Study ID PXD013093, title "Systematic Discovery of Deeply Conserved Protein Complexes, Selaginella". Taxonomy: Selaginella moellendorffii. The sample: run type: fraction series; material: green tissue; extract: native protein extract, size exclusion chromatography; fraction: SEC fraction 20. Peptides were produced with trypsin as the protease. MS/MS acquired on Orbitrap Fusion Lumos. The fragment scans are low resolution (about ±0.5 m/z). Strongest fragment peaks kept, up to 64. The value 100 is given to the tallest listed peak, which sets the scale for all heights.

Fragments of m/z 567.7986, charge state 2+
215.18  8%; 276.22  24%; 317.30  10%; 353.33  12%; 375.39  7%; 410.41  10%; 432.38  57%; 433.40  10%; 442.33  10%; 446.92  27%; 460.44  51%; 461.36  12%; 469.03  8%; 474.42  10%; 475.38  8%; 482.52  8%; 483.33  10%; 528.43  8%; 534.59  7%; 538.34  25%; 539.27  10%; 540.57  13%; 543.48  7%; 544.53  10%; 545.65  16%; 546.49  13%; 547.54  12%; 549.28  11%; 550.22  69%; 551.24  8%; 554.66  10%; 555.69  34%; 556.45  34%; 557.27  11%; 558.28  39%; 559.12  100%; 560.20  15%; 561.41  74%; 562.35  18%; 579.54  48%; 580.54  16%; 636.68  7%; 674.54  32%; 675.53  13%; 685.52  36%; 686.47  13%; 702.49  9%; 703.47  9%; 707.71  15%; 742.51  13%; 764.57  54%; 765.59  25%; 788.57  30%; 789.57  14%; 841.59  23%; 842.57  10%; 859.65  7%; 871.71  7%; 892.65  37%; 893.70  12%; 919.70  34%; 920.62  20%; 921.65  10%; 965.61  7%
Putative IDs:
  ELGAGQFGVTR (99%)
Modified residues: none | Molecular formula: C49H79N15O16 | Intensity explained: 43% | Backbone bonds with an ion: 6 of 10 | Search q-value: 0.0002 | Measured neutral mass: 1133.583 Da
Fragment matches: y2+ = 276.22; y3+ = 375.39; y4+ = 432.38; y5+ = 579.54; y7+ = 764.57; y9+ = 892.65; y9++ = 446.92; b7+ = 703.47; b9+ = 859.65; b4-H2O+ = 353.33; b5-H2O+ = 410.41; b6-H2O+ = 538.34; b7-H2O+ = 685.52; b8-H2O+ = 742.51; b9-H2O+ = 841.59; a6+ = 528.43; p-H2O++ = 559.12; y4+ isotope = 433.40; b6-H2O+ isotope = 539.27; y5+ isotope = 580.54; y7+ isotope = 765.59; y9+ isotope = 893.70